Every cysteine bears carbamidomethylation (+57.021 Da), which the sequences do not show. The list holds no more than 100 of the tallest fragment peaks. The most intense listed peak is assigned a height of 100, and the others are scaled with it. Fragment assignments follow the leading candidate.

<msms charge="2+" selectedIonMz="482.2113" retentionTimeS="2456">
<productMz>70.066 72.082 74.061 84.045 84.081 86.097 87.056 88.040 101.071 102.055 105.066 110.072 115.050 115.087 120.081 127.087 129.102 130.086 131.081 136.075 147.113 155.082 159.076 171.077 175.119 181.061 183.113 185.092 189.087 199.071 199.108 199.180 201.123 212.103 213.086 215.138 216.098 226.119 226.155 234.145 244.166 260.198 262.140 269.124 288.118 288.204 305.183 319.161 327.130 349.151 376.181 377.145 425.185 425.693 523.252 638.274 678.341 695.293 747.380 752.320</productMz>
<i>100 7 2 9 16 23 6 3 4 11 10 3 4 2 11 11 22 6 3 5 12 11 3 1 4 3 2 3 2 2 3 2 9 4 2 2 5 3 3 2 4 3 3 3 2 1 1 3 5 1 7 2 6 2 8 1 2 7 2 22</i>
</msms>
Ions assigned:
147.113  y1
262.140  y2
319.161  y3
376.181  y4
523.252  y5
638.274  y6
695.293  y7
752.320  y8
425.185  y9 2+
115.050  b2
212.103  b3
269.124  b4
129.102  y1-H2O
130.086  y1-NH3
87.056  a2
127.087  int(GP-CO)
155.082  int(GP)
327.130  int(PGGD)
377.145  int(GGDF)
70.066  immonium P
84.081  immonium K-NH3
88.040  immonium D
120.081  immonium F
Peptide call: GGPGGDFGGDK - high
Chemical formula: C40H58N12O16
Theoretical neutral mass: 962.4094 Da
Precursor mass error: -1.4 ppm
Share of listed intensity explained: 65%
Bonds covered: 9 of 10
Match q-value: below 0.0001
Measured neutral mass: 962.408 Da
Order not fixed by the main ion series: none

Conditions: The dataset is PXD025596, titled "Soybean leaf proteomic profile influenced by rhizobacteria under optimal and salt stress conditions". Organism(s): Glycine max. Protease for the digest: trypsin. Run on Q Exactive HF.